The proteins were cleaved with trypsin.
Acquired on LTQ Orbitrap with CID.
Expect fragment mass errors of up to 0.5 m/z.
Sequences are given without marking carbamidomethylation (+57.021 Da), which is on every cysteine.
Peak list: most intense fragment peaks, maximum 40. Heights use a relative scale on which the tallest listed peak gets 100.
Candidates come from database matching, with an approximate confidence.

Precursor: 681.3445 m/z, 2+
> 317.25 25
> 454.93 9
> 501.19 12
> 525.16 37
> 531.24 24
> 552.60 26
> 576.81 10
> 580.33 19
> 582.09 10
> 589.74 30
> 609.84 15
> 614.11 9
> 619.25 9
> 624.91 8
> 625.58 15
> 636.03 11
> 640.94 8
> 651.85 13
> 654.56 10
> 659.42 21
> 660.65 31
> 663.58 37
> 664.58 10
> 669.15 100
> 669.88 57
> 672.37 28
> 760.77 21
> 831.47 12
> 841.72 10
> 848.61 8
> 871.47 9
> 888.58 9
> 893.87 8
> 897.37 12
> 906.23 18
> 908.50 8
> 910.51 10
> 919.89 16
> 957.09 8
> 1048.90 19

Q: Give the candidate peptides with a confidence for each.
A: LAECQTKVDAAR 0.99

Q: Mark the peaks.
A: 525.16 is y9^2; 589.74 is y10^2; 672.37 is p-18^2; 317.25 is y3; 531.24 is y5; 659.42 is y6; 831.47 is b7; 888.58 is y8; 871.47 is y8-17; 624.91 is y11^2

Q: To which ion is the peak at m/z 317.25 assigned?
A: m/z 317.25 is y3: the last 3 residues (AAR), charge 1+.